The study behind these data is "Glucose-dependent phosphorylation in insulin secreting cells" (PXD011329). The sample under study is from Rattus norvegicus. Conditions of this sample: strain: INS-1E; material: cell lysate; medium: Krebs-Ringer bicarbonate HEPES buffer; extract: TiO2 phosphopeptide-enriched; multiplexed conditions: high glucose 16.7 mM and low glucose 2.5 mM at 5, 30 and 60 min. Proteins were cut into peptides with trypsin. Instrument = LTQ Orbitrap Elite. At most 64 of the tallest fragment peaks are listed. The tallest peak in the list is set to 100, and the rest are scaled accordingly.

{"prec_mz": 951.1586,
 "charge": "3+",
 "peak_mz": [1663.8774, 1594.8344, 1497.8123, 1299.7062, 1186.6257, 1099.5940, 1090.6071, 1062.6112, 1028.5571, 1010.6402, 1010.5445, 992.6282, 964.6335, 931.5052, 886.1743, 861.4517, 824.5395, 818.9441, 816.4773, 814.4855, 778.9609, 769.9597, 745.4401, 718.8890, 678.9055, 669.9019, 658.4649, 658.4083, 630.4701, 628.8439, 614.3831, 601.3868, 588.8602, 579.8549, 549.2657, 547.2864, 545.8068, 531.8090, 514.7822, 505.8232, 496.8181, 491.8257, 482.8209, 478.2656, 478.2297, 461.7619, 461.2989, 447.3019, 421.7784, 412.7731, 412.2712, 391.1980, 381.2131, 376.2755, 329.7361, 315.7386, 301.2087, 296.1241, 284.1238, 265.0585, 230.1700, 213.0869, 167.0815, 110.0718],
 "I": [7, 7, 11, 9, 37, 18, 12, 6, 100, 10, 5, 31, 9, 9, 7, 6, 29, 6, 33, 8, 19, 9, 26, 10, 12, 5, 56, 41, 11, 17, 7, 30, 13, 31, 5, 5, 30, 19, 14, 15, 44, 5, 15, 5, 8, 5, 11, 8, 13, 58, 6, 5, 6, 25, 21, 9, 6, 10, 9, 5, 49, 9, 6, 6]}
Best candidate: [TMT6plex]-AK[TMT6plex]PS[Phospho]PAPS[Phospho]PTISAPDASGPQK[TMT6plex], 0.98
Modifications: a TMT 6/10/11-plex tag on the N-terminus, a TMT 6/10/11-plex tag on K2, phosphorylation on S4, phosphorylation on S8 and a TMT 6/10/11-plex tag on K21; Calculated monoisotopic mass: 2850.4538 Da; Precursor error: +0.1 ppm; Share of listed intensity explained: 72%; Cleavages seen: 15 of 20; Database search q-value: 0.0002; Observed mass: 2850.454 Da; Order not shown by the fragments: P3-S4, P5-A6, P7-S8, P9-T10, P19-Q20
Assignments:
- 376.28: y1+
- 601.39: y3+
- 658.41: y4+
- 745.44: y5+
- 816.48: y6+
- 931.51: y7+
- 1028.56: y8+
- 514.78: y8++
- 1099.59: y9+
- 1186.63: y10+
- 1299.71: y11+
- 1497.81: y13+
- 301.21: b1+
- 658.46: b2+
- 329.74: b2++
- 461.76: b4++
- 1090.61: b6+
- 545.81: b6++
- 1010.54: y8-H2O+
- 1663.88: y15-H3PO4+
- 824.54: b4-H3PO4+
- 412.77: b4-H3PO4++
- 461.30: b5-H3PO4++
- 992.63: b6-H3PO4+
- 496.82: b6-H3PO4++
- 628.84: b8-H3PO4++
- 630.47: a2+
- 1062.61: a6+
- 213.09: int PD
- 265.06: int PS[Phospho]
- 284.12: int APD
- 230.17: intact tag